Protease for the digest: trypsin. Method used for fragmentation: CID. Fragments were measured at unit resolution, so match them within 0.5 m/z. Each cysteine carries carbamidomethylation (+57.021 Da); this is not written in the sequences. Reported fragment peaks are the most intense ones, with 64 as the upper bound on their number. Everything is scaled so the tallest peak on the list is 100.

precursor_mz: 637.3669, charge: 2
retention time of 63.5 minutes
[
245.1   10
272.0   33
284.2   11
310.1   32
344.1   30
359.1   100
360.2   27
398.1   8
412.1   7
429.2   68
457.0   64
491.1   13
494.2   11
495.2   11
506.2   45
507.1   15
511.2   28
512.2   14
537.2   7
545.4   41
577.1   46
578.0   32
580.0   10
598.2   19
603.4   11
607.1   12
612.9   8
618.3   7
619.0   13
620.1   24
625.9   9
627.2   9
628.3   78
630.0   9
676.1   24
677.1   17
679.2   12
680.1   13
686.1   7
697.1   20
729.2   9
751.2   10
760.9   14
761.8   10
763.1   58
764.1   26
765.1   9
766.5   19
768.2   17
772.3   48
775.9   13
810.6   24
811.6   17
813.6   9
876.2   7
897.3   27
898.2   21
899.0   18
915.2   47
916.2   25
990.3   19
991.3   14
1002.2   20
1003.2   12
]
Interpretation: ALVNLSVAFSPR - 99%
PTMs: none
Theoretical neutral mass: 1272.7190 Da
Precursor mass error: +0.2 ppm
Matched intensity: 55%
Cleavages seen: 9 of 11
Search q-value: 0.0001
Measured neutral mass: 1272.719 Da
Ion assignments:
[
245.1   10 "?"
272.0   33 "y_2"
284.2   11 "?"
310.1   32 "?"
344.1   30 "?"
359.1   100 "y_3"
360.2   27 "y_3 iso1"
398.1   8 "b_4"
412.1   7 "?"
429.2   68 "?"
457.0   64 "?"
491.1   13 "?"
494.2   11 "b_5-NH3"
495.2   11 "?"
506.2   45 "y_4"
507.1   15 "y_4 iso1"
511.2   28 "b_5"
512.2   14 "?"
537.2   7 "?"
545.4   41 "y_10 2+"
577.1   46 "y_5"
578.0   32 "?"
580.0   10 "?"
598.2   19 "b_6"
603.4   11 "?"
607.1   12 "?"
612.9   8 "?"
618.3   7 "?"
619.0   13 "?"
620.1   24 "?"
625.9   9 "?"
627.2   9 "?"
628.3   78 "precursor-H2O 2+"
630.0   9 "?"
676.1   24 "y_6"
677.1   17 "?"
679.2   12 "b_7-H2O"
680.1   13 "b_7-NH3"
686.1   7 "?"
697.1   20 "b_7"
729.2   9 "?"
751.2   10 "b_8-NH3"
760.9   14 "?"
761.8   10 "?"
763.1   58 "y_7"
764.1   26 "y_7 iso1"
765.1   9 "?"
766.5   19 "?"
768.2   17 "b_8"
772.3   48 "?"
775.9   13 "?"
810.6   24 "?"
811.6   17 "?"
813.6   9 "?"
876.2   7 "y_8"
897.3   27 "b_9-H2O"
898.2   21 "?"
899.0   18 "?"
915.2   47 "b_9"
916.2   25 "b_9 iso1"
990.3   19 "y_9"
991.3   14 "y_9 iso1"
1002.2   20 "b_10"
1003.2   12 "b_10 iso1"
]